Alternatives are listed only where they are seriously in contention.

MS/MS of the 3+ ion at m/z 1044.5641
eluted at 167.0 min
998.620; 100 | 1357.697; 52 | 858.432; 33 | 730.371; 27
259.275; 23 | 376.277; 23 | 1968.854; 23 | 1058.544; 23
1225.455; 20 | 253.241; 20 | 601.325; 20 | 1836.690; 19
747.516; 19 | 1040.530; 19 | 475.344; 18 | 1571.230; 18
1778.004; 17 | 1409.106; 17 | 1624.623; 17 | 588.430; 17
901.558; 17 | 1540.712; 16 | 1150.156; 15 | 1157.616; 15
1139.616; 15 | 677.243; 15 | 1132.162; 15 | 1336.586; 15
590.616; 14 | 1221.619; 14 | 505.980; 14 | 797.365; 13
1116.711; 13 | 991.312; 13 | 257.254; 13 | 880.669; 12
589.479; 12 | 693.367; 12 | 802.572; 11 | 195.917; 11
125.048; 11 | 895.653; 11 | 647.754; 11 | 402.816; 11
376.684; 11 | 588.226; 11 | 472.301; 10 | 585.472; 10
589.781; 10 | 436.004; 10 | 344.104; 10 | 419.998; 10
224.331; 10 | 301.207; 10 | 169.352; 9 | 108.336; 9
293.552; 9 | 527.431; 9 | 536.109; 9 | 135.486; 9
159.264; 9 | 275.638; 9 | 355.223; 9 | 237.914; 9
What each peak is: 376.277 [y1 +K[TMT6plex]]; 475.344 [y2 +V]; 588.430 [y3 +L]; 901.558 [y6 +ANQ]; 998.620 [y7 +P]; 301.207 [b1 +[TMT6plex]-A]; 601.325 [b3 +YH]; 730.371 [b4 +E]; 858.432 [b5 +Q]; 1058.544 [b7 +LS]; 1157.616 [b8 +V]; 1357.697 [b10 +AE]; 1040.530 [b7-18]; 1139.616 [b8-18]
Best hit: [TMT6plex]-AYHEQLSVAEITNATFEPANQLVK[TMT6plex]
Chance of being right: 0.99
Modifications: a TMT 6/10/11-plex tag on the N-terminus and a TMT 6/10/11-plex tag on K24 | Calculated mass: 3130.6705 Da | Matched intensity: 38% | Bond coverage: 12 of 23 | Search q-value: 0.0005 | Organism: Mytilus galloprovincialis | Precursor neutral mass: 3130.670 Da | Residues the ladder does not order: Y2-H3, L6-S7, A9-E10, I11-E17, A19-Q21

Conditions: Organism of origin: Mytilus galloprovincialis. Recorded for this sample: run type: fraction series; material: gills; mixed conditions: control, solvent control (acetone) and TDCPP 10 µg/L at 7 and 28 days; extract: high pH reversed-phase peptide fraction; fraction: fraction 5. Protease used: trypsin. Data were collected on LTQ Orbitrap Elite.